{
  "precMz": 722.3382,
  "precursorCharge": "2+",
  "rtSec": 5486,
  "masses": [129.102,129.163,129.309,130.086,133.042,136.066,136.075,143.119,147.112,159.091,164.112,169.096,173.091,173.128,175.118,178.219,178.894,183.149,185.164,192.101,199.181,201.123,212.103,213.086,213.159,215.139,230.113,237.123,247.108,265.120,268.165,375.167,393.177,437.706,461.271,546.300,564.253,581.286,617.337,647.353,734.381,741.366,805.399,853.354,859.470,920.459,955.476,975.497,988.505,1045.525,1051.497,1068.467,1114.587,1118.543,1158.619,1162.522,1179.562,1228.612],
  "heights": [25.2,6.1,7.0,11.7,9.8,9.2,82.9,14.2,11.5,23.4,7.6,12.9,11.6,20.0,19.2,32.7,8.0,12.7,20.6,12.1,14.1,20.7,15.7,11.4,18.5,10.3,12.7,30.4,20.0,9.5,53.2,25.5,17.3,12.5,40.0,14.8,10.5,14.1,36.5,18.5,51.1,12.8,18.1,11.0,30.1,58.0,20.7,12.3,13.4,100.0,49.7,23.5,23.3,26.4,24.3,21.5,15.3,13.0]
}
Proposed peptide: YTQMWSWSNIK (confident, 99%)
Mods: none | Molecular formula: C67H94N16O18S | Monoisotopic mass: 1442.6653 Da | Matched intensity: 40% | Organism: Homo sapiens | Observed mass: 1442.662 Da
Interpreted peaks: 136.075 imm Y, 920.459 y7+, 734.381 y6+, 1051.497 y8+, 461.271 y4+, 237.123 a2+, 375.167 b3-H2O+, 129.102 y1-H2O+, 159.091 imm W, 1162.522 y9-NH3+, 247.108 b2-H2O+, 647.353 y5+, 393.177 b3+, 1179.562 y9+, 130.086 y1-NH3+, 147.112 y1+, 265.120 b2+

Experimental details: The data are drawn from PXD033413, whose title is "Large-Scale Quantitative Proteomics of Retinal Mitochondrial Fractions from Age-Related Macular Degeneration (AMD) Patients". The sample was taken from Homo sapiens. Recorded for this sample: material: retinal pigment epithelium, organelle-enriched fraction; clinical group: no AMD (Minnesota Grading System stage 1). Protein cleavage by trypsin. MS instrument: Orbitrap Fusion Lumos.